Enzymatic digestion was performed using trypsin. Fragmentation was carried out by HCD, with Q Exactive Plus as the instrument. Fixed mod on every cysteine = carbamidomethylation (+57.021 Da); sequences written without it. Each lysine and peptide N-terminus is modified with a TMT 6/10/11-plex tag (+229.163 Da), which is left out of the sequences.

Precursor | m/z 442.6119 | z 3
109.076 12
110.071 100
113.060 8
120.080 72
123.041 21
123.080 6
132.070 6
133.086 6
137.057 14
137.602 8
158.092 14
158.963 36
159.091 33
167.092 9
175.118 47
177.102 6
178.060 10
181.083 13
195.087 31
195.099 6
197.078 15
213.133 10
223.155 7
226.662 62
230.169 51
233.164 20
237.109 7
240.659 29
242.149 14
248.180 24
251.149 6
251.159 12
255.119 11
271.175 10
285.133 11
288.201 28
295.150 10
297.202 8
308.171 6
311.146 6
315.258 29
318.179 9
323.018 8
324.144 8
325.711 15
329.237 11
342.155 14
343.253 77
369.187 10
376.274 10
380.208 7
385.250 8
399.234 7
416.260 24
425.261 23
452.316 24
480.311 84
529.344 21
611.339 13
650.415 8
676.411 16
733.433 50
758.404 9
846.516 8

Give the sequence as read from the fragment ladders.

Charge 3+ and m/z 442.6119 put the neutral mass of the precursor at 1324.814 Da.

y series, reading in from the C-terminus, initial value water plus a proton (19.018):
y1 175.118: +156.100 = R
y2 288.201: +113.083 = L/I
y3 416.260: +128.059 = Q
y4 529.344: +113.084 = L/I
y5 676.411: +147.067 = F
y6 733.433: +57.022 = G
y7 846.516: +113.083 = L/I
Final y -> MH+: 479.31 = possibly H + L/I, after taking off the terminal +229.16 (order not shown)

b series, N-terminal end first, starting from the mass of a proton (1.007):
b1 343.253: +342.246 = L/I with the terminal +229.16
b2 480.311: +137.058 = H
b4 650.415: +170.104 = possibly A + V, or G + L/I (order not shown)

The peptide comes out as LHLGFIQIR, calculated mass 1324.818 Da. Caveat: nothing in these steps tells L from I.

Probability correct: 99%
Fragment matches: {"110.071": "imm(H)", "120.080": "imm(F)", "158.092": "y1-NH3", "175.118": "y1", "223.155": "int HL-CO", "230.169": "tag ion", "240.659": "b2++", "242.149": "int IQ", "251.149": "int HL", "271.175": "y2-NH3", "288.201": "y2", "297.202": "b3++", "308.171": "int HLG", "315.258": "a1", "318.179": "int LGF", "325.711": "b4++", "343.253": "b1", "399.234": "y3-NH3", "416.260": "y3", "452.316": "a2", "480.311": "b2", "529.344": "y4", "650.415": "b4", "676.411": "y5", "733.433": "y6", "846.516": "y7"}